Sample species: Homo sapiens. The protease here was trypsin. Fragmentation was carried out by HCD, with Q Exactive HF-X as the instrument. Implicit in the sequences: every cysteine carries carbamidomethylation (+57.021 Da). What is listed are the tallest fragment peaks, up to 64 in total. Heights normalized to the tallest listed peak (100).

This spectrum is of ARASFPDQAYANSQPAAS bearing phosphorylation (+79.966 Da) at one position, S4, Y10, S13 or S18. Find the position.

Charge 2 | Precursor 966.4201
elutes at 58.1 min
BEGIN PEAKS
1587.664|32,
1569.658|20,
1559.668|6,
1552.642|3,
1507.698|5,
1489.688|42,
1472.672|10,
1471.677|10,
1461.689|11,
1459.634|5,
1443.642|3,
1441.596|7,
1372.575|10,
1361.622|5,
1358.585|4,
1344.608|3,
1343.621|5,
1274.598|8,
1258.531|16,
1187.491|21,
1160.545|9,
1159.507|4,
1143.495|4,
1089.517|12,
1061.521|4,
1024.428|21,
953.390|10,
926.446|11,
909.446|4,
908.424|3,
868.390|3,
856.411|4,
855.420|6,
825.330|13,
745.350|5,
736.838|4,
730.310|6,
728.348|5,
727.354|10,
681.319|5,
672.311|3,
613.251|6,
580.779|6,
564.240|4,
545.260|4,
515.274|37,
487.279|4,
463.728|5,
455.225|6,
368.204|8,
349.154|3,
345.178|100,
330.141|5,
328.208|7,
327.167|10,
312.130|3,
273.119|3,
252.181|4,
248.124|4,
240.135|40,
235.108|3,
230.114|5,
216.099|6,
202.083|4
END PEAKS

The site that agrees with b7 at 825.330, b8 at 953.390 and b9 at 1024.428 is S4 and not Y10. The modification must be on S4, not on S13, to fit b8 at 953.390, b9 at 1024.428 and b11 at 1258.531. Agreement with y4 at 345.178, b9 at 1024.428 and b14 at 1587.664 is found for S4 but not for S18. The modification lies on S4, hence ARAS[+79.9663]FPDQAYANSQPAAS.

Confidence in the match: 99%
Matched peaks:
y4: 345.18
b14-H3PO4: 1489.69
int(PAA): 240.14
b5-H3PO4: 515.27
b14: 1587.66
b9: 1024.43
b10: 1187.49
b14-H2O: 1569.66
b11: 1258.53
b7: 825.33
b10-H3PO4: 1089.52
b9-H3PO4: 926.45
b8: 953.39
b12: 1372.58
y4-H2O: 327.17
b7-H3PO4: 727.35
b11-H3PO4: 1160.55
b12-H3PO4: 1274.60
b4-H3PO4: 368.20
b13-H2O: 1441.60
b11-H3PO4++: 580.78
y5-H2O: 455.23
b8-H3PO4: 855.42
b13++: 730.31
a14: 1559.67
int(SQ): 216.10
b5: 613.25
b9-H3PO4++: 463.73
int(NSQ): 330.14
y8: 745.35
b13-H3PO4: 1361.62
b13-H3PO4++: 681.32
y3-H2O: 230.11
b10-H3PO4++: 545.26
y3: 248.12
int(NS): 202.08
int(ANS): 273.12
int(YAN): 349.15
int(AY): 235.11
int(NSQ-H2O): 312.13